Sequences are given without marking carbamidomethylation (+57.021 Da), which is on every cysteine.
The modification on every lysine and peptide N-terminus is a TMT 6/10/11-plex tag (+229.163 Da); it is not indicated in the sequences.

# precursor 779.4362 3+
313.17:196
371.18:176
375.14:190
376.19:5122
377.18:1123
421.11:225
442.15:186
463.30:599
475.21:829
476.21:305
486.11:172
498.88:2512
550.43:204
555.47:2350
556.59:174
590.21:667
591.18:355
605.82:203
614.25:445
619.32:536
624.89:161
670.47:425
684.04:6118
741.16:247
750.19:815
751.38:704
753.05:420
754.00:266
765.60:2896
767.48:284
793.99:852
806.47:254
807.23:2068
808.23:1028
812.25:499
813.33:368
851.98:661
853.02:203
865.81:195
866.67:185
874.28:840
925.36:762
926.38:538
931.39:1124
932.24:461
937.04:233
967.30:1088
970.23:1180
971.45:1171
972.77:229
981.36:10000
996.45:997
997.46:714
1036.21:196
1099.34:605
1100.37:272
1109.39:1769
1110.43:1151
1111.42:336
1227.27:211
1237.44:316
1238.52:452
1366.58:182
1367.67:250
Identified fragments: 376.19 = y1, 377.18 = y1+i, 442.15 = b2, 475.21 = y2, 476.21 = y2+i, 498.88 = b8(2+), 555.47 = b9(2+) or b3, 590.21 = y3, 614.25 = y8(2+), 619.32 = b10(2+), 684.04 = b11(2+), 741.16 = b5, 750.19 = y4, 765.60 = b12(2+), 793.99 = b13(2+), 807.23 = y5, 808.23 = y5+i, 812.25 = b6, 874.28 = b14(2+), 925.36 = b7, 926.38 = b7+i, 931.39 = b15(2+), 970.23 = y6, 981.36 = b16(2+), 996.45 = b8, 1099.34 = y7, 1100.37 = y7+i, 1109.39 = b9, 1110.43 = b9+i, 1227.27 = y8, 1237.44 = b10, 1366.58 = b11
Proposed sequence: LVLDAALALQEYGCDVK
Estimated confidence: 0.99
Chemical formula: C99[13C]8H176N22[15N]2O31S
Theoretical neutral mass: 2335.2863 Da
Explained intensity: 81%
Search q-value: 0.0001
Protein: Alpha-1,3/1,6-mannosyltransferase ALG2 (Alg2, Q9DBE8)
Species: Mus musculus
Neutral mass: 2335.287 Da
Residues the ladder does not order: L1-V2, L3-A5

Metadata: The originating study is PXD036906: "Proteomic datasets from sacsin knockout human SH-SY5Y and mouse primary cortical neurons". Organism: Mus musculus. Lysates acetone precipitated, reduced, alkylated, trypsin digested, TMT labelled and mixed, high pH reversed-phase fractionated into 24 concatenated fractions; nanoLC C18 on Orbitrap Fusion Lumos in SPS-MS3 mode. Digestion of the proteins employed trypsin. Peptides were fragmented with CID. Fragments were measured at unit resolution, so match them within 0.5 m/z.